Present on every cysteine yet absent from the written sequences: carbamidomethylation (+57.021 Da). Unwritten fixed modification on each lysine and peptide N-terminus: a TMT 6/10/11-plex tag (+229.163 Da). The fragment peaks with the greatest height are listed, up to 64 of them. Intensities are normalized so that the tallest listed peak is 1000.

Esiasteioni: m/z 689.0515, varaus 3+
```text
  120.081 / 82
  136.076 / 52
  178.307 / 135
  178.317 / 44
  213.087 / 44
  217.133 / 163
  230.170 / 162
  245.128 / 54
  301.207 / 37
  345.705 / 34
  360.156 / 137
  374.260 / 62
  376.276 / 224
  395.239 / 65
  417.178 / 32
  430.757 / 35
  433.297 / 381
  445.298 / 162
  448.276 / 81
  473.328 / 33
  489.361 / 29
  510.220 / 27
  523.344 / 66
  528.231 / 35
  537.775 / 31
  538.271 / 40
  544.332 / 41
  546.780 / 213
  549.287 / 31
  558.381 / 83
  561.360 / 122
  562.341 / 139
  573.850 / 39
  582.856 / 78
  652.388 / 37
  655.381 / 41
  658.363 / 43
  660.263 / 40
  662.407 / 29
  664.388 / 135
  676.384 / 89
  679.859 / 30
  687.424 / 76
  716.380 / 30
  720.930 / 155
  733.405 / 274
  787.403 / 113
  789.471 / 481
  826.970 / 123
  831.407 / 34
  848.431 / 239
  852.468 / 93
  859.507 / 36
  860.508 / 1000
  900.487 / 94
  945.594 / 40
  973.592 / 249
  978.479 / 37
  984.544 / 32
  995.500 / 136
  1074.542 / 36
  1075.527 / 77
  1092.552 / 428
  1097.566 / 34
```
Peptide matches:
#1 AFLEVALPFDGNEGK [very high, 99%]
Modified residues: only the fixed ones | Molecular formula: C90[13C]8H151N19[15N]2O27 | Calculated mass: 2064.1297 Da | Precursor mass error: +1.4 ppm | Bond coverage: 13 of 14 | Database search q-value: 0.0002 | Residues the ladder does not order: E4-V5
Peak assignments: 376.276 -> y1 +K; 433.297 -> y2 +G; 562.341 -> y3 +E; 676.384 -> y4 +N; 733.405 -> y5 +G; 848.431 -> y6 +D; 995.500 -> y7 +F; 1092.552 -> y8 +P; 546.780 -> y8^2+; 301.207 -> b1 +A; 448.276 -> b2 +F; 561.360 -> b3 +L; 789.471 -> b5 +EV; 860.508 -> b6 +A; 973.592 -> b7 +L; 544.332 -> y3-H2O; 716.380 -> y5-NH3; 831.407 -> y6-NH3; 978.479 -> y7-NH3; 1074.542 -> y8-H2O; 1075.527 -> y8-NH3; 537.775 -> y8-H2O^2+; 538.271 -> y8-NH3^2+; 679.859 -> y11-NH3^2+; 945.594 -> a7; 217.133 -> int PF-CO; 245.128 -> int PF; 360.156 -> int PFD; 417.178 -> int PFDG; 660.263 -> int PFDGNE; 120.081 -> immonium F; 230.170 -> intact tag
Probable second peptide in the scan: VDVDELNTVAEEFK, charge 3, m/z 689.38; its peaks: 523.344 -> y2; 652.388 -> y3; 658.363 -> b4; 787.403 -> b5; 852.468 -> y5; 900.487 -> b6

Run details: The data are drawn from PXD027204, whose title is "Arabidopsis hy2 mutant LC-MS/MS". The sample material stems from Arabidopsis thaliana. Experimental condition: strain: Col-4; material: seedlings; genotype: wild type; medium: half-strength Murashige and Skoog, 1% sucrose, agar; fraction: 5. The proteins had been digested by trypsin. Fragmentation was carried out by HCD, with Orbitrap Fusion Lumos as the instrument.